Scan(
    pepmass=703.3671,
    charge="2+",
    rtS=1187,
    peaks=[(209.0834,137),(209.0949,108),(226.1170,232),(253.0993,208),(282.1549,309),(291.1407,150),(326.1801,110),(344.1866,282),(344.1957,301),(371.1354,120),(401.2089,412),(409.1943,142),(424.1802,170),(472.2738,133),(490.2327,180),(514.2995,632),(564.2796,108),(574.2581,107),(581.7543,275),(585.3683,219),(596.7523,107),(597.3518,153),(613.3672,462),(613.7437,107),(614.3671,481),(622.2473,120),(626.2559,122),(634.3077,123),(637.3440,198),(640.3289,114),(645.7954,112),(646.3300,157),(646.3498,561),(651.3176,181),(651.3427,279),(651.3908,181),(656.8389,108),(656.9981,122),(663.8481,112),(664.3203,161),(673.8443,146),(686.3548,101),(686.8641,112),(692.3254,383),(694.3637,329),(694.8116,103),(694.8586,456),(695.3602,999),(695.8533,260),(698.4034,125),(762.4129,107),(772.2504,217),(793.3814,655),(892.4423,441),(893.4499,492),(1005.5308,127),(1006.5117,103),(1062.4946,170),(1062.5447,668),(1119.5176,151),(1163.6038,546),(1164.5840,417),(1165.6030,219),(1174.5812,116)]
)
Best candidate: NKTGLVTTTWER
Certainty: 0.99
PTMs: none | Backbone bonds with an ion: 8 of 11 | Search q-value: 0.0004 | Species: Rattus norvegicus | Observed mass: 1404.720 Da | Stretches of unproven order: W10-R12
Peak identities:
- y3, 490.2327
- y5, 692.3254
- y6, 793.3814
- y7, 892.4423
- y8, 1005.5308
- y9, 1062.5447
- y10, 1163.6038
- y11++, 646.3498
- b3, 344.1957
- b4, 401.2089
- b5, 514.2995
- b6, 613.3672
- y4-NH3, 574.2581
- y11-H2O++, 637.3440
- b2-NH3, 226.1170
- b3-H2O, 326.1801
- a6, 585.3683
- precursor-H2O++, 694.3637
- precursor-NH3++, 694.8586
- y7 isotope, 893.4499

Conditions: Organism of origin: Rattus norvegicus. Conditions of this sample: material: primary oligodendrocyte culture cells; treatment: anti-PAK1 immunoprecipitation; time: 4 days in vitro; extract: PAK1 immunoprecipitate, in-gel trypsin digest. Enzyme used for proteolysis: trypsin. Note that the instrument was timsTOF Pro.